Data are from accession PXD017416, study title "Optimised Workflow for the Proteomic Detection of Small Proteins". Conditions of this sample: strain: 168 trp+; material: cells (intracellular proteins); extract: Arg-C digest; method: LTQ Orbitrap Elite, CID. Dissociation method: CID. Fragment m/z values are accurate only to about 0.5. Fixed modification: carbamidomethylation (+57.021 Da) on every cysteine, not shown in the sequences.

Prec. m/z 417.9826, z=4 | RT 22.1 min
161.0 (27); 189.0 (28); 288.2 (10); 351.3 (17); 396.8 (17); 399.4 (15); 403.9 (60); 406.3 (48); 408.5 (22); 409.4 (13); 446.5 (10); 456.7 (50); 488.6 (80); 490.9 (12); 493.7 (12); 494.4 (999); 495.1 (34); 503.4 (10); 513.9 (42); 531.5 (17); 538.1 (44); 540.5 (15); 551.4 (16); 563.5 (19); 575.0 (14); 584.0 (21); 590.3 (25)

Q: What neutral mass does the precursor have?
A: Evaluating 4 × (m/z − 1.00728) gives 1667.901 Da.

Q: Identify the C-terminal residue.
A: Glutamine, written Q.

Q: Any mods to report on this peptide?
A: No.

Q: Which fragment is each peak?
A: 161.0 a(2), 189.0 b(2), 456.7 y(12)+++, 488.6 y(13)-H2O+++ or y(13)-NH3+++, 494.4 y(13)+++, 513.9 y(9)++, 538.1 y(14)+++, 584.0 b(11)++, 590.3 y(5)

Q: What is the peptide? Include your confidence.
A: GMINKVSHLVSVKEQ (99%)